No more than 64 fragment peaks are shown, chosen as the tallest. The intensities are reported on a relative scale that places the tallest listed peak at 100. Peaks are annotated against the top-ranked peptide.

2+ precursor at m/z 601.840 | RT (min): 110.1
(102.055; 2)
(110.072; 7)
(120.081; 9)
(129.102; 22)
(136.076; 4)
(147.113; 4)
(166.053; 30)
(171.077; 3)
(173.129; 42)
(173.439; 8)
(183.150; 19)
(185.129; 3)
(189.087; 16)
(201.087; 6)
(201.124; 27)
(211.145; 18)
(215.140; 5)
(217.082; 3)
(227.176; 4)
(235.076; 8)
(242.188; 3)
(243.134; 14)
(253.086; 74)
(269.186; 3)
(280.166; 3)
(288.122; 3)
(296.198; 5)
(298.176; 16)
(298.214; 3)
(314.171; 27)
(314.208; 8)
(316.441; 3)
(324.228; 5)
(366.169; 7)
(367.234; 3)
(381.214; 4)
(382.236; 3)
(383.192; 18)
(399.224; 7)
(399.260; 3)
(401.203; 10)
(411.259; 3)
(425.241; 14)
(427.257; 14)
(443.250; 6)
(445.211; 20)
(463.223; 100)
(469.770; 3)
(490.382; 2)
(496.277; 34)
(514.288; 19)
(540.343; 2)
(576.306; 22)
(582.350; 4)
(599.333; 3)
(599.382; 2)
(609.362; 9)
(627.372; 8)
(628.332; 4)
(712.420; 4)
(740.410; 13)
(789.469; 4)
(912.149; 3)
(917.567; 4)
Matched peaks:
  166.05 y1 +M(ox)
  253.09 y2 +S
  366.17 y3 +L
  463.22 y4 +P
  576.31 y5 +L
  201.12 b2 +SI
  314.21 b3 +I
  443.25 b4 +E
  514.29 b5 +A
  627.37 b6 +L
  189.09 y2-CH4SO
  235.08 y2-H2O
  399.22 y4-CH4SO
  445.21 y4-H2O
  296.20 b3-H2O
  425.24 b4-H2O
  496.28 b5-H2O
  609.36 b6-H2O
  173.13 a2
  183.15 internal LP-CO
  185.13 internal AL
  201.09 internal EA
  211.15 internal LP
  215.14 internal IE-CO
  227.18 internal II
  243.13 internal IE
  280.17 internal PLS-H2O
  298.18 internal PLS
  298.21 internal ALL
  314.17 internal IEA
  324.23 internal LLP
  411.26 internal LPLS
  427.26 internal IIEA
  102.06 immonium E
Best candidate: SIIEALLPLSM(ox)
How sure: 99%
Formula: C54H95N11O17S
Monoisotopic mass: 1201.6628 Da
Matched intensity: 79%
Bond coverage: 9 of 10
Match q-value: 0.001
From protein: Ras-responsive element-binding protein 1 (RREB1, Q92766)
Order taken from the database: S1-I2

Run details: Source species: Homo sapiens. Digestion enzyme: none used. Note that the instrument was Orbitrap Fusion.